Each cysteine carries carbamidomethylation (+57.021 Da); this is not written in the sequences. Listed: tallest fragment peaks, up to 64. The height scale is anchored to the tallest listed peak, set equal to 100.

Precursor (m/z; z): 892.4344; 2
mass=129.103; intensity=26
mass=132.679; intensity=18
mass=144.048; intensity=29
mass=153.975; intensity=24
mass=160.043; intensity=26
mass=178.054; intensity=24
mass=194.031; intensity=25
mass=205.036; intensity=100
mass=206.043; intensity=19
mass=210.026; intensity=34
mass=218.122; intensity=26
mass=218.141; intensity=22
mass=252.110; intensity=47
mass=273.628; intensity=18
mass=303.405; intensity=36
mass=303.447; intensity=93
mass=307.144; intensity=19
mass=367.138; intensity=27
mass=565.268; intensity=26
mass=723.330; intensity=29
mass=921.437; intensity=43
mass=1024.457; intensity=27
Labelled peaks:
723.330: y6
921.437: y8 +PT
252.110: b2 +NH
367.138: b3 +D
565.268: b5 +VV
129.103: y1-H2O
Plausible peptides: {"NHDVVAINPTPDSNYK": "good"}
PTMs: none
Chemical formula: C77H118N22O27
Precursor mass error: +0.3 ppm
Backbone bonds with an ion: 5 of 15
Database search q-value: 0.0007
Taxon: Drosophila virilis
Neutral mass: 1782.854 Da
Residues the ladder does not order: N1-H2, A6-N8, P9-T10, P11-K16

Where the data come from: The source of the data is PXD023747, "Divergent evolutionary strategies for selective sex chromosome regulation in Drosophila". The specimen is from Drosophila virilis. The study asks how the dosage compensation complex selects X-chromosome binding sites in Drosophila virilis compared with D. melanogaster. FLAG-tagged virilis MSL2 was affinity-purified and its interacting proteins identified by label-free mass spectrometry against FLAG-only control pull-downs, with 4 biological replicates each. Recorded for this sample: treatment: FLAG pull-down of MSL2vir-FLAG; extract: anti-FLAG affinity purification, on-bead tryptic digest. Digestion was done with trypsin. Setup: Q Exactive HF, HCD.